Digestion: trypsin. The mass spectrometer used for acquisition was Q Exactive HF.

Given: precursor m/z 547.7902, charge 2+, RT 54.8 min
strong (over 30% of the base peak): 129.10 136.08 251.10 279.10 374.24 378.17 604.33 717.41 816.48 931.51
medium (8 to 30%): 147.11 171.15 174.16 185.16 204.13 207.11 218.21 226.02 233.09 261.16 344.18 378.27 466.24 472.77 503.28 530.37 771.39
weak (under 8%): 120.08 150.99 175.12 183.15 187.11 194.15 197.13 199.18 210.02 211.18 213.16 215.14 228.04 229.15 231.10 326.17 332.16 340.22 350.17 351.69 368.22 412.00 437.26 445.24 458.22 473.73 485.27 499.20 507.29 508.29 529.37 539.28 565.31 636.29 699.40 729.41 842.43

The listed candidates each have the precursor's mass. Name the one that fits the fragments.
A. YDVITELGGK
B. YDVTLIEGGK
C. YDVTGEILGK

Final answer: A, YDVITELGGK. In terms of matched b and y ions, the counts are 11 for A, 9 for B and 7 for C.

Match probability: 99%
Interpreted peaks: 129.10 = y1-H2O, 136.08 = Y immonium, 147.11 = y1, 185.16 = VI-CO internal, 187.11 = y2-NH3, 197.13 = IT-H2O internal, 204.13 = y2, 213.16 = VI internal, 215.14 = IT internal, 231.10 = TE internal, 251.10 = a2, 261.16 = y3, 279.10 = b2, 326.17 = ITE-H2O internal, 344.18 = ITE internal, 350.17 = a3, 374.24 = y4, 378.17 = b3, 485.27 = y5-H2O, 503.28 = y5, 539.28 = parent-NH3^2+, 604.33 = y6, 699.40 = y7-H2O, 717.41 = y7, 816.48 = y8, 931.51 = y9